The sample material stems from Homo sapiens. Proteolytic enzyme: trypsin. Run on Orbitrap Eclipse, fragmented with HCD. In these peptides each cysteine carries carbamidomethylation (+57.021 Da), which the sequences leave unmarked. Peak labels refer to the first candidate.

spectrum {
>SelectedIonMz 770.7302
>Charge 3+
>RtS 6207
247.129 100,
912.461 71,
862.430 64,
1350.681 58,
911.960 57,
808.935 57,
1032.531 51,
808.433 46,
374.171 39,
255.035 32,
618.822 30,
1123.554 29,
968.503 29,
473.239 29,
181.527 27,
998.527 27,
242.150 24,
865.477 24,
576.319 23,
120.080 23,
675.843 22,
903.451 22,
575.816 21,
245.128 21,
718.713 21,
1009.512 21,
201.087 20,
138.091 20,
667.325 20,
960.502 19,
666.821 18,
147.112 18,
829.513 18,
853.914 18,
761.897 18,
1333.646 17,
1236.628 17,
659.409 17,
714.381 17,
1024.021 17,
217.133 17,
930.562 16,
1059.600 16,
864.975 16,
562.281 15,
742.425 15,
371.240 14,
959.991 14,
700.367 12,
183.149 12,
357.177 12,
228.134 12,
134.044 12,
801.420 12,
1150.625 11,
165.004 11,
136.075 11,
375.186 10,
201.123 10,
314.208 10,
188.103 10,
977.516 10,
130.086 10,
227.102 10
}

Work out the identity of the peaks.
134.044 -> y(1)+ +D, 247.129 -> y(2)+ +I, 375.186 -> y(3)+ +Q, 960.502 -> y(8)+, 371.240 -> b(3)+ +LTR, 1009.512 -> b(9)+, 1123.554 -> b(10)+ +N, 562.281 -> b(10)++, 1236.628 -> b(11)+ +L, 618.822 -> b(11)++, 1350.681 -> b(12)+ +N, 675.843 -> b(12)++, 911.960 -> b(16)++, 968.503 -> b(17)++ +L, 1032.531 -> b(18)++ +Q, 357.177 -> y(3)-H2O+, 1333.646 -> b(12)-NH3+, 667.325 -> b(12)-NH3++, 853.914 -> b(15)-NH3++, 903.451 -> b(16)-NH3++, 959.991 -> b(17)-NH3++, 1024.021 -> b(18)-NH3++, 217.133 -> internal PF-CO, 228.134 -> internal NL, 242.150 -> internal LQ, 245.128 -> internal PF, 374.171 -> internal PFE, 473.239 -> internal PFEV, 714.381 -> internal PFEVLQ, 120.080 -> immonium F, 136.075 -> immonium Y, 912.461 -> b(16)++ 13C

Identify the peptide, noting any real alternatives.
1) LTRPGSSYFNLNPFEVLQID (confident, 99%)

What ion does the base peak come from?
m/z 247.129 is labelled y(2)+, which refers to the last 2 residues (ID), charge 1+.